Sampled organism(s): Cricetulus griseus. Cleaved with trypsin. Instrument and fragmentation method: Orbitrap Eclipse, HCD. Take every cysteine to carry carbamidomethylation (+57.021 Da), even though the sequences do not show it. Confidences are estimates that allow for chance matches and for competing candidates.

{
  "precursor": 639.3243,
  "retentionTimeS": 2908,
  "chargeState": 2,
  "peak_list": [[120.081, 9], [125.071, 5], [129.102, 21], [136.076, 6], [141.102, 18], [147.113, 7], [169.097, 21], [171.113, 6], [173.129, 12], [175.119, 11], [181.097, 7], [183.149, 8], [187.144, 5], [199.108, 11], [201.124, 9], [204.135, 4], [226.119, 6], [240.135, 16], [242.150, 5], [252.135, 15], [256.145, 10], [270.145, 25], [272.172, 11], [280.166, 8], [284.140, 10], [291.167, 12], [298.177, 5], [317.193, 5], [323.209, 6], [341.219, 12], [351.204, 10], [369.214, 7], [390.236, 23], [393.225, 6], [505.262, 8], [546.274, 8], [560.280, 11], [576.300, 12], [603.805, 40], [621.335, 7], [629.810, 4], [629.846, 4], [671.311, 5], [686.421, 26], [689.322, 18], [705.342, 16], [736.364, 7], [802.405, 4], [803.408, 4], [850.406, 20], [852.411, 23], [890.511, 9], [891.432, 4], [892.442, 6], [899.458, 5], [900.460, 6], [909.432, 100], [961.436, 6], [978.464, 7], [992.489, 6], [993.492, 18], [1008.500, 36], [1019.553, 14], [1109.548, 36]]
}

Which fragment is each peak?
147.113 = y1 +K, 291.167 = y3 +GS, 390.236 = y4 +V, 505.262 = y5 +D, 576.300 = y6 +A, 705.342 = y7 +E, 852.411 = y8 +F, 909.432 = y9 +G, 1008.500 = y10 +V, 1109.548 = y11 +T, 603.805 = y12^2 +P, 169.097 = b2 +AP, 270.145 = b3 +T, 369.214 = b4 +V, 129.102 = y1-18, 546.274 = y11-18^2, 252.135 = b3-18, 351.204 = b4-18, 141.102 = a2, 242.150 = a3, 341.219 = a4, 171.113 = internal PT-28, 173.129 = internal TV-28, 181.097 = internal PT-18, 199.108 = internal PT, 201.124 = internal TV, 280.166 = internal PTV-18, 298.177 = internal PTV, 120.081 = F immonium

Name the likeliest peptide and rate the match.
APTVGFEADVGSK
Est. probability: 0.99
Another precursor seems to contribute: QKDIFAMDDKSENEPIENEAAR/4 at m/z 638.30, with 175.119 = y1, 317.193 = y3, 560.280 = y5, 689.322 = y6, 802.405 = y7, 899.458 = y8